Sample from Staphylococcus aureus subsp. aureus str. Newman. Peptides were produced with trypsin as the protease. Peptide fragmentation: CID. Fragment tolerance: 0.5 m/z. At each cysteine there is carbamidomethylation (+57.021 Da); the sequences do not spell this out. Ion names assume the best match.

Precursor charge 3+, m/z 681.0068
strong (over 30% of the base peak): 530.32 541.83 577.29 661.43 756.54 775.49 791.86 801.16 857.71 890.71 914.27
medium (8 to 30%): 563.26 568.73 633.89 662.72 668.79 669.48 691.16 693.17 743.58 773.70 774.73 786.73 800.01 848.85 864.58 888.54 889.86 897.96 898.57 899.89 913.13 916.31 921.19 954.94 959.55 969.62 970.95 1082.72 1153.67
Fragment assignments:
- 775.49: y6+
- 756.54: b13++
- 530.32: y4+
- 661.43: y5+
- 541.83: b9++
- 633.89: b11++
- 1153.67: b10+
- 888.54: y7+
- 864.58: b15++
- 800.01: b14++
- 959.55: y8+
- 1082.72: b9+
- 969.62: b8+
- 691.16: b12++
Best hit: NQITHIDFLAINMSEER(+10.01)
Posterior probability: 0.99
Mass error: +0.6 ppm | Cleavages seen: 8 of 16 | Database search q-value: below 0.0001 | Source protein: Large ribosomal subunit protein bL25 (rplY, Q99WA2) | Protein positions: 84-100 | Taxon: Staphylococcus aureus | Neutral mass: 2039.999 Da | Order not fixed by the main ion series: N1-F8, E16-R17